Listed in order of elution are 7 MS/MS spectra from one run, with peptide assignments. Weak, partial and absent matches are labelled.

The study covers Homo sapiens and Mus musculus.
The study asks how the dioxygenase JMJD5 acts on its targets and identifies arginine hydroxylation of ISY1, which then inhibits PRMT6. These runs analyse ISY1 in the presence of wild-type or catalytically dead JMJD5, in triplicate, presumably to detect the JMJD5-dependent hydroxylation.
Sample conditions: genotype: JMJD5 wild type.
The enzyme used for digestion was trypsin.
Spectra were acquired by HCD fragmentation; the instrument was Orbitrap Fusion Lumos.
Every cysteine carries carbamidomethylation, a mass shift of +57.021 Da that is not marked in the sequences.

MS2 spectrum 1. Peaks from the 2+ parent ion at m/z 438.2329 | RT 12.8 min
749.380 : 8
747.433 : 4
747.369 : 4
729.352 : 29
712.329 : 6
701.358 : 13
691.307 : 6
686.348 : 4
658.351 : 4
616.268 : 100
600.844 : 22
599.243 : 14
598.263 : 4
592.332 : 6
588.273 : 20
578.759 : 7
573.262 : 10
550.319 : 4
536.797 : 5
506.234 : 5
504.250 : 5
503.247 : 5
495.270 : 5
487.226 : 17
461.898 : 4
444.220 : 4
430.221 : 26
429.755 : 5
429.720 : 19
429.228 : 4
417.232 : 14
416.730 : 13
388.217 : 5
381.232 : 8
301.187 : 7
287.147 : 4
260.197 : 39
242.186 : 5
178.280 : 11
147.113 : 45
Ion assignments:
m/z 616.268: b5
m/z 147.113: y1
m/z 260.197: y2
m/z 729.352: b6
m/z 588.273: a5
m/z 429.720: precursor-NH3++
m/z 487.226: b4
m/z 599.243: b5-NH3
m/z 701.358: a6
m/z 712.329: b6-NH3
m/z 242.186: y2-H2O
m/z 429.228: precursor-H2O++
m/z 598.263: b5-H2O
m/z 287.147: b2
Proposed sequence: [Carbamyl]-SRAEELK
Est. probability: 85%

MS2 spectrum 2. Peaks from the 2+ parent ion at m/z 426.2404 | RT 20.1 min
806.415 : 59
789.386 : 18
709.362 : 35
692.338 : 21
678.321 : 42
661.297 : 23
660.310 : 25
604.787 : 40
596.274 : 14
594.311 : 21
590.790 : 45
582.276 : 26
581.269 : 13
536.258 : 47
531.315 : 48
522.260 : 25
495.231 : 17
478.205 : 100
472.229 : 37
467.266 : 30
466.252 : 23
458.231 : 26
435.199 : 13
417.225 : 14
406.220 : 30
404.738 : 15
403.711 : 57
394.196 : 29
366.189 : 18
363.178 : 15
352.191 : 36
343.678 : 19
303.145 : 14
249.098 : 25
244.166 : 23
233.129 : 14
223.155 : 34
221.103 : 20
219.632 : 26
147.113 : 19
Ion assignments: none made
Proposed sequence: none found

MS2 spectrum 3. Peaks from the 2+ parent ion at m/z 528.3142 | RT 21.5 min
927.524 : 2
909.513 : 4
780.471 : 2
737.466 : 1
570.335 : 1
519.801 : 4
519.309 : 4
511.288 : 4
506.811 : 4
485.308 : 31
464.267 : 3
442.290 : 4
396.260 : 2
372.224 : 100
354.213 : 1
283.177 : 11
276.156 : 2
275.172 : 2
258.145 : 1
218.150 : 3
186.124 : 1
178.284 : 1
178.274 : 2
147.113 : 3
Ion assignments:
m/z 519.801: precursor-NH3++
m/z 519.309: precursor-H2O++
m/z 442.290: y7++
m/z 909.513: b7
m/z 147.113: y1
m/z 780.471: b6
m/z 276.156: y2
m/z 258.145: a2
m/z 570.335: b4
Proposed sequence: [Carbamyl]-ELRKPLEK
Est. probability: 35%

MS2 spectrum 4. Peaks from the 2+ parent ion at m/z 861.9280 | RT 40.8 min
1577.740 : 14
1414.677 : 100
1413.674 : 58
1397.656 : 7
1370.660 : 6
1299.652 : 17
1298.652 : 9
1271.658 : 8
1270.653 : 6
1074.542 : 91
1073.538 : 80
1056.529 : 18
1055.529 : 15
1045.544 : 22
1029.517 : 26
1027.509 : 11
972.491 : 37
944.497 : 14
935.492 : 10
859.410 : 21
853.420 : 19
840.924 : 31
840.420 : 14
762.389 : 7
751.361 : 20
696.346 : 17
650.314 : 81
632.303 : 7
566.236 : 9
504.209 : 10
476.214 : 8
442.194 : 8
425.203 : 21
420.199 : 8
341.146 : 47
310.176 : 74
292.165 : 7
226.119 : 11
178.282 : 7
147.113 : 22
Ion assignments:
m/z 1074.542: b8 isotope
m/z 650.314: y5
m/z 1073.538: b8
m/z 310.176: y2
m/z 1413.674: b11
m/z 341.146: internal PQD
m/z 972.491: b7
m/z 1045.544: a8
m/z 147.113: y1
m/z 425.203: y3
m/z 859.410: b6
m/z 751.361: y6
m/z 853.420: precursor-NH3++
m/z 1056.529: b8-H2O isotope
m/z 696.346: b5
m/z 1055.529: b8-H2O
m/z 944.497: a7
m/z 226.119: internal PQ
m/z 1027.509: y8
m/z 504.209: internal PQDY
m/z 566.236: b4-NH3
m/z 1298.652: b10
m/z 420.199: b3
m/z 1271.658: a10 isotope
m/z 442.194: internal TPQD
m/z 292.165: y2-H2O
m/z 632.303: y5-H2O
m/z 1270.653: a10
Proposed sequence: [Carbamyl]-GYRYLYLTPQDYK
Est. probability: 75%

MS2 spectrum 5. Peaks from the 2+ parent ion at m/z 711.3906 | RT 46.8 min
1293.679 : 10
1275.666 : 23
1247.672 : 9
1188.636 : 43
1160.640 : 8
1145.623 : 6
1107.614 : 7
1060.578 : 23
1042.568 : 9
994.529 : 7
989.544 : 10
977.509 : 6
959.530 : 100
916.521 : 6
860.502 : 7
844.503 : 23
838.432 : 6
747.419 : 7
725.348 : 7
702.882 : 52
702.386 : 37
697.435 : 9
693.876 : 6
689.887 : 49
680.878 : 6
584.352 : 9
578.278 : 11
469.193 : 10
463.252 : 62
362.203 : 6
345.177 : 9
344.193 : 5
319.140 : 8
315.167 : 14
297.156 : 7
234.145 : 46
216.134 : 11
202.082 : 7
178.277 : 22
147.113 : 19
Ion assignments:
m/z 959.530: b8
m/z 463.252: y4
m/z 702.882: precursor-NH3++
m/z 234.145: y2
m/z 1188.636: b10
m/z 702.386: precursor-H2O++
m/z 844.503: b7
m/z 1060.578: b9
m/z 1275.666: b11
m/z 147.113: y1
m/z 315.167: b3
m/z 216.134: y2-H2O
m/z 578.278: y5
m/z 584.352: b5
m/z 1042.568: b9-H2O
m/z 697.435: b6
m/z 1247.672: a11
m/z 345.177: y3-NH3
m/z 1160.640: a10
m/z 297.156: b3-H2O
m/z 994.529: y8
m/z 1107.614: y9
m/z 725.348: y6
m/z 202.082: b2
m/z 838.432: y7
m/z 977.509: y8-NH3
m/z 362.203: y3
m/z 344.193: y3-H2O
Proposed sequence: [Carbamyl]-GTLIRLFDTQSK
Est. probability: 90%

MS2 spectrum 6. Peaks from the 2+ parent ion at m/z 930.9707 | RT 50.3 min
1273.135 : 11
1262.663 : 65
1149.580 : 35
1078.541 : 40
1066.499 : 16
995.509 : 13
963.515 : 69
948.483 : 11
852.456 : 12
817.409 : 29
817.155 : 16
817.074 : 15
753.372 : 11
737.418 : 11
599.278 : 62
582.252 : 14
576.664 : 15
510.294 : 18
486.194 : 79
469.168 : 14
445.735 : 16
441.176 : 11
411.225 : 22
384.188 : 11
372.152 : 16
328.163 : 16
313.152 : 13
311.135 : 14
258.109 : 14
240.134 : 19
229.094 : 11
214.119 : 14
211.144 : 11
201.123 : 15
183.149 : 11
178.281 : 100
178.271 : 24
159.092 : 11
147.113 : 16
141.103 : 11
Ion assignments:
m/z 486.194: b4
m/z 963.515: y8
m/z 1262.663: y11
m/z 599.278: b5
m/z 1078.541: y9
m/z 1149.580: y10
m/z 411.225: y3
m/z 510.294: y4
m/z 147.113: y1
m/z 372.152: b3
m/z 328.163: internal VNN
m/z 201.123: internal VT
m/z 258.109: b2
m/z 214.119: internal VN
m/z 582.252: b5-NH3
m/z 469.168: b4-NH3
m/z 229.094: internal NN
m/z 737.418: y6
Proposed sequence: [Carbamyl]-DVNNILADPENIVTYK
Est. probability: 65%

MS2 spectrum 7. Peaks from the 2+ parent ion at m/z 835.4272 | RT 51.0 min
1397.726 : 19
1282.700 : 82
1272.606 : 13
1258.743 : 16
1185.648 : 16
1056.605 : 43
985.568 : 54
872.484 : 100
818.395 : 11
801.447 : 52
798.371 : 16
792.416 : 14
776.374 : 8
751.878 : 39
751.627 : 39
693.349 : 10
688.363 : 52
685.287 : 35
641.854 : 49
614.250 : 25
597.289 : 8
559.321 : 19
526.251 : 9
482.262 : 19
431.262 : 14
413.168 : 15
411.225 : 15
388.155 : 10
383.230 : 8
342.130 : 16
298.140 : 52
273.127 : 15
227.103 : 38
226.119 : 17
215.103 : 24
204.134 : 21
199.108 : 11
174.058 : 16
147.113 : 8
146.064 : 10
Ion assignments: none made
Proposed sequence: unidentified